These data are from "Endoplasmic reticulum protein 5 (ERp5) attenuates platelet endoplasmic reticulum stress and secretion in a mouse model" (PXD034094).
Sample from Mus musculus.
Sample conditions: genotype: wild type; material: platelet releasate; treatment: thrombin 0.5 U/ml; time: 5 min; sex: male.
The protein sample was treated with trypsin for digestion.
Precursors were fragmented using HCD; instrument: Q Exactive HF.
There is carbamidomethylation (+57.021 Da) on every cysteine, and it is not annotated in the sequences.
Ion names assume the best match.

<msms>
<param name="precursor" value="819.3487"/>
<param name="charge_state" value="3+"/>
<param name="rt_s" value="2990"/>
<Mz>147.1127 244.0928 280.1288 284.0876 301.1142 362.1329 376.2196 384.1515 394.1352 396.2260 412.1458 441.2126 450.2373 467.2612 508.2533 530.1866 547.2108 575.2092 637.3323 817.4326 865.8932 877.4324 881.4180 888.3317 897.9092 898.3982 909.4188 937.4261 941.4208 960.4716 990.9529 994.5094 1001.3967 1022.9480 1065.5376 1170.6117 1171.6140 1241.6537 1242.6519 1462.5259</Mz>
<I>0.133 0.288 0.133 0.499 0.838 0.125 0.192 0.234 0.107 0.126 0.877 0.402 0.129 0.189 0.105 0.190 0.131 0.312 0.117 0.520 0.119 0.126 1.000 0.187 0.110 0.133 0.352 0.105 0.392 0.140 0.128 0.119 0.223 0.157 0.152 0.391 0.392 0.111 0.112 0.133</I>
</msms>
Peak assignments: [(147.1127, "y1 +K"), (376.2196, "y3 +TQ"), (637.3323, "y5 +NF"), (881.4180, "y7 +PM[+15.9949]"), (441.2126, "y7 2+"), (994.5094, "y8 +L"), (1065.5376, "y9 +A"), (897.9092, "y15 2+"), (941.4208, "y16 2+ +S"), (1022.9480, "y17 2+ +Y"), (284.0876, "b3 +[-17.0265]-QGD"), (412.1458, "b4 +Q"), (575.2092, "b5 +Y"), (1462.5259, "b13"), (909.4188, "y16-CH4SO 2+"), (990.9529, "y17-CH4SO 2+"), (394.1352, "b4-H2O"), (384.1515, "a4"), (547.2108, "a5"), (244.0928, "DQ internal"), (301.1142, "GDQ internal")]
Best match: [-17.0265]-QGDQYSCM[+15.9949]VGHEALPM[+15.9949]NFTQK (confidence 0.99)
PTMs: cyclisation to pyroglutamate on the N-terminus, oxidation on M8 and oxidation on M16; Molecular formula: C103H154N28O36S3; Calculated mass: 2455.0243 Da; Precursor error: +0.0 ppm; Explained intensity: 65%; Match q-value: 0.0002; Measured neutral mass: 2455.024 Da; Order not fixed by the main ion series: Q1-D3, C7-E12, P15-M16, N17-F18, T19-Q20